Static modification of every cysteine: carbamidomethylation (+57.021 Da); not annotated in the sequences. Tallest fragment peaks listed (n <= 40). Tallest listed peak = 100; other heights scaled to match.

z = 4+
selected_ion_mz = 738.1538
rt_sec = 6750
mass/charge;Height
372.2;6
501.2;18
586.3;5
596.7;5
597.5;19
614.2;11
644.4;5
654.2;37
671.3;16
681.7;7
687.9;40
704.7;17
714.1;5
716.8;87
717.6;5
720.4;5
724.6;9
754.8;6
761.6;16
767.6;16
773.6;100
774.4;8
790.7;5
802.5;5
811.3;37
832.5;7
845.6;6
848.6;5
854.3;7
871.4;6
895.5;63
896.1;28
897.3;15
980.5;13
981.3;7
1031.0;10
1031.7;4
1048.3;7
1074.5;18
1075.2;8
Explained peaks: 845.6 = y7, 790.7 = y15²⁺, 895.5 = y17²⁺, 597.5 = y17³⁺, 980.5 = y19²⁺, 654.2 = y19³⁺, 1031.0 = y20²⁺, 687.9 = y20³⁺, 1074.5 = y21²⁺, 716.8 = y21³⁺, 773.6 = y23³⁺, 811.3 = y24³⁺, 854.3 = y25³⁺, 802.5 = b7, 767.6 = y23-H2O³⁺, 372.2 = b3-H2O, 501.2 = b4-H2O, 614.2 = b5-H2O, 671.3 = b6-H2O, 871.4 = b8-H2O
Candidate: EMEEIGLSTGLPLVLHGGTGIPTK[Label:13C(6)15N(2)]DIQK[Label:13C(6)15N(2)] (fairly high)
PTMs: a heavy SILAC label on K24 and a heavy SILAC label on K28; Calculated monoisotopic mass: 2948.5864 Da; Error: -0.1 ppm; Share of listed intensity explained: 75%; Backbone bonds with an ion: 9 of 27; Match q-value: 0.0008; Protein match: Fructose-bisphosphate aldolase (fba, P67477); Protein's organism: Staphylococcus aureus; Precursor neutral mass: 2948.586 Da

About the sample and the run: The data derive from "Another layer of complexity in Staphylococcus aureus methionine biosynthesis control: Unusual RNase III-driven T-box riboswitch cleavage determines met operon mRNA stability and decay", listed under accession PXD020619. The sample is from Staphylococcus aureus subsp. aureus str. Newman. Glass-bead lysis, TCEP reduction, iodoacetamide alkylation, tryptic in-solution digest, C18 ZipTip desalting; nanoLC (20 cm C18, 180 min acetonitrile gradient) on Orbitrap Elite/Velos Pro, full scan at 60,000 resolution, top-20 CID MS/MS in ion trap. Digestion protease: trypsin. Dissociation method: CID. MS2 resolution: low (0.5 m/z tolerance).